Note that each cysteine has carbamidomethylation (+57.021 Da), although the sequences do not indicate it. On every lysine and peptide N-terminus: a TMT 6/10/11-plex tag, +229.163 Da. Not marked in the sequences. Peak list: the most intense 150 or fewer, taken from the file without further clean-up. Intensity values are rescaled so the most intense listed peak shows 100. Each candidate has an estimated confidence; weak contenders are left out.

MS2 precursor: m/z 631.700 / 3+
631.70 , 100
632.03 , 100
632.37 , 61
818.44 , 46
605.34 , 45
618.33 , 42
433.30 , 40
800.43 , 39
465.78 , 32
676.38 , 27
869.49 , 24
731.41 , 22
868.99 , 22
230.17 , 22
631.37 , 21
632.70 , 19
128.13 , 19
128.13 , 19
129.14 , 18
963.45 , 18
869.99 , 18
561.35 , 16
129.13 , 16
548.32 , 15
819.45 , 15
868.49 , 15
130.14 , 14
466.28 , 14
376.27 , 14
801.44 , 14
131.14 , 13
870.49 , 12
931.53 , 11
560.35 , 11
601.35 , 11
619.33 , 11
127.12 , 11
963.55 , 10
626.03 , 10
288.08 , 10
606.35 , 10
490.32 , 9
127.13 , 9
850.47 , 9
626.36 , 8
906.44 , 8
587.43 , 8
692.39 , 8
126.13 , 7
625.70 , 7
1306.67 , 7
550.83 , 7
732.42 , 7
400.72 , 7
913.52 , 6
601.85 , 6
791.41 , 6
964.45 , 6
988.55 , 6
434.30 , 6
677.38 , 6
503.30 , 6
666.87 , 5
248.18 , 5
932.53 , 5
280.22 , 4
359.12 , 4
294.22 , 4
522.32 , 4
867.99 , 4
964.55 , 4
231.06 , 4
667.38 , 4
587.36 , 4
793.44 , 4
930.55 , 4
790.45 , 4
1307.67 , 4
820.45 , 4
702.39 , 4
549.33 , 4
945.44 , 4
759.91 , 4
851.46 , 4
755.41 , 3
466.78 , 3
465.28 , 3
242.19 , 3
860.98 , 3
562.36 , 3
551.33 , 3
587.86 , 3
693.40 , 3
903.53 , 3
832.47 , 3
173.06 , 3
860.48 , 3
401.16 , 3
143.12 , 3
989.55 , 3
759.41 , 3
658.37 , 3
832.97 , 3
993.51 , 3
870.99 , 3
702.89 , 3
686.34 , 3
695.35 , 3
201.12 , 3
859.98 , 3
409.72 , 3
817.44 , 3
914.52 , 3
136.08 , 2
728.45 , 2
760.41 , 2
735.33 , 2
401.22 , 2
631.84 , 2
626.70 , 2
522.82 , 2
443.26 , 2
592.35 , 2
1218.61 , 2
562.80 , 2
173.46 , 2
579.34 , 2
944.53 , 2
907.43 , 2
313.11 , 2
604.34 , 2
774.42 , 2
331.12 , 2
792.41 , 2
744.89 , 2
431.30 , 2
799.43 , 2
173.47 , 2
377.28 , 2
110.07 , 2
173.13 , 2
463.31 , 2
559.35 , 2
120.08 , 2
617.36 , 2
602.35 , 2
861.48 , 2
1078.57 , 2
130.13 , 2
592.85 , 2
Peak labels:
- 376.27: y1 +K
- 490.32: y2 +N
- 561.35: y3 +A
- 692.39: y4 +M
- 793.44: y5 +T
- 850.47: y6 +G
- 963.55: y7 +L
- 1078.57: y8 +D
- 1306.67: y10 +PM
- 587.43: b1 +K
- 294.22: b1^2+
- 930.55: b4 +PMD
- 465.78: b4^2+
- 522.32: b5^2+ +L
- 550.83: b6^2+ +G
- 601.35: b7^2+ +T
- 666.87: b8^2+ +M
- 702.39: b9^2+ +A
- 759.41: b10^2+ +N
- 913.52: b4-NH3
- 592.35: b7-H2O^2+
- 625.70: parent-H2O^3+
- 626.03: parent-NH3^3+
- 631.70: parent^3+
- 230.17: cleaved tag
- 126.13: reporter ion
- 127.12: reporter ion
- 127.13: reporter ion
- 128.13: reporter ion
- 128.13: reporter ion
- 129.13: reporter ion
- 129.14: reporter ion
- 130.13: reporter ion
- 130.14: reporter ion
- 131.14: reporter ion
- 377.28: y1 isotope
- 466.28: b4^2+ isotope
- 466.78: b4^2+ 2nd isotope
- 522.82: b5^2+ isotope
- 551.33: b6^2+ isotope
- 562.36: y3 isotope
- 592.85: b7-H2O^2+ isotope
- 601.85: b7^2+ isotope
- 602.35: b7^2+ 2nd isotope
- 626.36: parent-NH3^3+ isotope
- 626.70: parent-NH3^3+ 2nd isotope
- 632.03: parent^3+ isotope
- 632.37: parent^3+ 2nd isotope
- 632.70: parent^3+ 3rd isotope
- 667.38: b8^2+ isotope
- 693.40: y4 isotope
- 702.89: b9^2+ isotope
- 851.46: y6 isotope
- 914.52: b4-NH3 isotope
- 964.55: y7 isotope
- 1307.67: y10 isotope
Putative peptide: KPMDLGTMANK
Confidence: very strong
Modified residues: only the fixed ones
Elemental formula: C74[13C]12H148N17[15N]3O22S2
Calculated mass: 1892.0832 Da
Bond coverage: 9 of 10
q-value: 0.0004
Protein match: Uncharacterized protein (CTHT_0000880, G0RYX1)
Order taken from the database: P2-M3

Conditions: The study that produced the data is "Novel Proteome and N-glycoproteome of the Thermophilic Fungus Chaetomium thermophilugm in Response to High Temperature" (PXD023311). The sample was taken from Thermochaetoides thermophila. Conditions of this sample: strain: CGMCC 3.17990; material: mycelium; medium: CCM medium; time: 3 days growth; temperature: 30, 50 and 55 °C mixed in one TMT set; fraction: 2. The enzyme used for digestion was trypsin. Instrument = Q Exactive Plus; fragmentation = HCD.